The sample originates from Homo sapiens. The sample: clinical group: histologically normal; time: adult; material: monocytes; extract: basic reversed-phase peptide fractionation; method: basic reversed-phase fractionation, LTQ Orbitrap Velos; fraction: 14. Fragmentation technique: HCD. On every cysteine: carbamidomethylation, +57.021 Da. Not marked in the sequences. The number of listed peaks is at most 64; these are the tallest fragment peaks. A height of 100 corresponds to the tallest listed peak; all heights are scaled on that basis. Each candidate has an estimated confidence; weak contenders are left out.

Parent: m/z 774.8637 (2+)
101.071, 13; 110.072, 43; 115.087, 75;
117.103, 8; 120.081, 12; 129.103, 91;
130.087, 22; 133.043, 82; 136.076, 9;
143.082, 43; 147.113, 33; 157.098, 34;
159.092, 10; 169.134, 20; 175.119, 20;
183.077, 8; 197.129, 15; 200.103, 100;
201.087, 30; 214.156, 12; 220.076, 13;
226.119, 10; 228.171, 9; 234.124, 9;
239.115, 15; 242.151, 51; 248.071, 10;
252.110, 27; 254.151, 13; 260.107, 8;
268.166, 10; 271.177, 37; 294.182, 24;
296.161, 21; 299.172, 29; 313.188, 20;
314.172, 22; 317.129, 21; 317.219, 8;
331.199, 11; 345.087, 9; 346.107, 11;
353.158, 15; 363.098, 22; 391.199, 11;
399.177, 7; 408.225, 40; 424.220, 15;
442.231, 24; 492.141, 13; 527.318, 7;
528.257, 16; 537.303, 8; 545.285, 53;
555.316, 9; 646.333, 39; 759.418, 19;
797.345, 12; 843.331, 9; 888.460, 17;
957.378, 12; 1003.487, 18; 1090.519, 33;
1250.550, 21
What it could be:
1) [Carbamyl]-VGVCSDELTHNFK: high, 99%
Mods: carbamylation on the N-terminus
Chemical formula: C65H101N19O23S
Precursor error: +5.8 ppm
Intensity explained: 71%
Protein match: Choline-phosphate cytidylyltransferase A (PCYT1A, P49585)
Protein positions: 110-122
Species: Homo sapiens
Order taken from the database: none
Peaks accounted for:
m/z 110.072: imm H
m/z 115.087: a1+
m/z 120.081: imm F
m/z 129.103: y1-H2O+
m/z 130.087: y1-NH3+
m/z 133.043: imm C(cam)
m/z 143.082: b1+
m/z 147.113: y1+
m/z 157.098: internal GV
m/z 200.103: b2+
m/z 220.076: internal CS-CO
m/z 239.115: internal TH
m/z 248.071: internal CS
m/z 252.110: internal HN
m/z 260.107: internal VC
m/z 271.177: a3+
m/z 294.182: y2+
m/z 299.172: b3+
m/z 317.129: internal GVC
m/z 345.087: internal CSD-H2O
m/z 353.158: internal THN
m/z 363.098: internal CSD
m/z 391.199: y3-NH3+
m/z 399.177: internal HNF
m/z 408.225: y3+
m/z 492.141: internal CSDE
m/z 528.257: y4-NH3+
m/z 545.285: y4+
m/z 646.333: y5+
m/z 759.418: y6+
m/z 888.460: y7+
m/z 1003.487: y8+
m/z 1090.519: y9+
m/z 1250.550: y10+